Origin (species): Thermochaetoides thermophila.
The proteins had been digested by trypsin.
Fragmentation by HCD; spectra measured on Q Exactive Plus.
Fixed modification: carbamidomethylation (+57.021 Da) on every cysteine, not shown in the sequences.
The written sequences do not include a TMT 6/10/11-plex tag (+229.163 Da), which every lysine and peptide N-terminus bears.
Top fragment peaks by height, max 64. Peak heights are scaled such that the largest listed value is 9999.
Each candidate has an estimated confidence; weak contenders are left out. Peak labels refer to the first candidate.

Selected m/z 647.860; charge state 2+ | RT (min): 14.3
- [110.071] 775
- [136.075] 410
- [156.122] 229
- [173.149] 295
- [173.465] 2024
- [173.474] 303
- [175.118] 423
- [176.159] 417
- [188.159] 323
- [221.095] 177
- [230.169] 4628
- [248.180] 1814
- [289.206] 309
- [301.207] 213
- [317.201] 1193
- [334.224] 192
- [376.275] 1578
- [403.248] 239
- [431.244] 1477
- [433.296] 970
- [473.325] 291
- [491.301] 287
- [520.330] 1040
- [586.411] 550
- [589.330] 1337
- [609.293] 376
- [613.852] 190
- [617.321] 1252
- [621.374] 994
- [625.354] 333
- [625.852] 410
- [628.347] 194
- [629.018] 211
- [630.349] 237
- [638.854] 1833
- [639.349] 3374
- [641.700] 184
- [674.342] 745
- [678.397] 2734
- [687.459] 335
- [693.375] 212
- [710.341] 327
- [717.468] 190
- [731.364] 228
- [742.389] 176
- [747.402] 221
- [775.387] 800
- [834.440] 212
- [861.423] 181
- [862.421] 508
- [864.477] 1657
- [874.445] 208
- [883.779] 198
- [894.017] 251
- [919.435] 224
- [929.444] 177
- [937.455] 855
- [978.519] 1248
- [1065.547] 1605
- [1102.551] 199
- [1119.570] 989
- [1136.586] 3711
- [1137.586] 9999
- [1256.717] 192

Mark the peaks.
230.17 [intact tag]; 639.35 [p-NH3²⁺]; 678.40 [y5]; 638.85 [p-H2O²⁺]; 864.48 [y6]; 376.28 [y1]; 431.24 [b2]; 589.33 [a3]; 617.32 [b3]; 978.52 [y7]; 317.20 [b1]; 520.33 [y3]; 621.37 [y4]; 433.30 [y2]; 775.39 [b5]; 674.34 [b4]; 862.42 [b6]; 289.21 [a1]; 403.25 [a2]; 919.44 [b7]; 747.40 [a5]

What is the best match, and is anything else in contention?
- SNWGTSGK [very high]

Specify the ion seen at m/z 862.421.
Identity of m/z 862.421: b6 - the first 6 residues (SNWGTS), charge 1+.

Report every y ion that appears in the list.
y1, y2, y3, y4, y5, y6 and y7.

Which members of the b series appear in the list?
b1, b2, b3, b4, b5, b6 and b7.

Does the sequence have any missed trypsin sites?
No site was missed.